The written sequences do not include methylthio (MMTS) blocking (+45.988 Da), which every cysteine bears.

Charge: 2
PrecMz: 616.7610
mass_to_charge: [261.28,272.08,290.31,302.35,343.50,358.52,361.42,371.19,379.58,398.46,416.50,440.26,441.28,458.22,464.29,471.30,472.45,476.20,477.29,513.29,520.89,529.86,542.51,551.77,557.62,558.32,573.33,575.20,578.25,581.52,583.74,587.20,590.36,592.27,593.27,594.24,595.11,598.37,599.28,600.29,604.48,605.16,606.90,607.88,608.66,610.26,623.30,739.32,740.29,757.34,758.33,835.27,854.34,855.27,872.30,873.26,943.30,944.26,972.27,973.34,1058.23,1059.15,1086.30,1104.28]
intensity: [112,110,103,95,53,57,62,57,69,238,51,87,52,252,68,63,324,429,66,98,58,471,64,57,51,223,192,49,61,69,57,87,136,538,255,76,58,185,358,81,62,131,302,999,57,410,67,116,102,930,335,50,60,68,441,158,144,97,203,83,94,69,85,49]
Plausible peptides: {"SSDADFPDHNK": "almost certain"}
Theoretical neutral mass: 1231.5105 Da
Precursor mass error: -2.5 ppm
Explained intensity: 63%
Protein match: Acetyltransferase component of pyruvate dehydrogenase complex (BEMITA_LOCUS8955, A0A7S5HG19)
Organism: Bemisia tabaci
Ions assigned: y2 (261.28); b3-H2O (272.08); b3 (290.31); b5-H2O (458.22); y8++ (472.45); b5 (476.20); b5 isotope (477.29); y4 (513.29); y9++ (529.86); y10++ (573.33); b6-H2O (605.16); prec-H2O++ (607.88); y5 (610.26); b6 (623.30); y6-H2O (739.32); y6 (757.34); y6 isotope (758.33); b8 (835.27); y7-H2O (854.34); y7-NH3 (855.27); y7 (872.30); y7 isotope (873.26); y8 (943.30); y8 isotope (944.26); b9 (972.27); b9 isotope (973.34); y9 (1058.23); y9 isotope (1059.15); b10 (1086.30)

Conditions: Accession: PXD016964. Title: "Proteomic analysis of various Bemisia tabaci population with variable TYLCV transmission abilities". Sample organism: Bemisia tabaci. Sample conditions: material: whole adult insects; medium: cotton seedlings. Proteolysis: trypsin. Instrument: LTQ Orbitrap Velos. Fragment masses are of low resolution, good to about 0.5 m/z.